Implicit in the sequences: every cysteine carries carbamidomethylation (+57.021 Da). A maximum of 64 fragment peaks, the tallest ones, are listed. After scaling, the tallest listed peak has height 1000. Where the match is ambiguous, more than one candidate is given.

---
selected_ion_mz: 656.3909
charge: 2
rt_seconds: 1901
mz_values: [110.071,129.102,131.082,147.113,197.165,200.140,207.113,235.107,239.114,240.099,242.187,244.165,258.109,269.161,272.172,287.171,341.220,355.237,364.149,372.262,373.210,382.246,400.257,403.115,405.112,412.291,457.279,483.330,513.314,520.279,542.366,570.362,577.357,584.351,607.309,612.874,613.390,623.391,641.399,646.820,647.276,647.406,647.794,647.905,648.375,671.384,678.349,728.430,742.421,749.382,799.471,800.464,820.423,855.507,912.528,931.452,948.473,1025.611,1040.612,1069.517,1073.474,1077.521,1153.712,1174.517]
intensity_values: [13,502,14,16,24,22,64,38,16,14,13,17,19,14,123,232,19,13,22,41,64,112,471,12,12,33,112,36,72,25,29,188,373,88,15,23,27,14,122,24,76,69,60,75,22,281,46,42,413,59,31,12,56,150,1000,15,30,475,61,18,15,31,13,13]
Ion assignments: {"y(2)": 272.172, "y(4)": 513.314, "y(5)": 584.351, "y(6)": 671.384, "y(7)": 742.421, "y(8)": 855.507, "y(9)": 912.528, "y(10)": 1025.611, "y(11)": 1153.712, "y(11)^2": 577.357, "y(12)^2": 612.874, "b(3)": 287.171, "b(4)": 400.257, "b(5)": 457.279, "b(6)": 570.362, "b(7)": 641.399, "b(8)": 728.430, "b(9)": 799.471, "b(11)": 1040.612, "b(3)-18": 269.161, "b(4)-18": 382.246, "b(7)-18": 623.391, "a(2)": 131.082, "a(4)": 372.262, "a(6)": 542.366, "int. AK": 200.140, "int. KI": 242.187, "int. IGLA": 355.237, "int. KIGL": 412.291}
Sequence: SAKIGLASALQPR
Certainty: 99%
Could also be: nothing close
Mass error: +0.2 ppm
Matched intensity: 74%
Cleavages seen: 10 of 12
Measured neutral mass: 1310.767 Da
Order not fixed by the main ion series: L10-Q11, P12-R13

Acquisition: Sample details: run type: standard. Fragmentation: HCD. Source: synthetic peptides.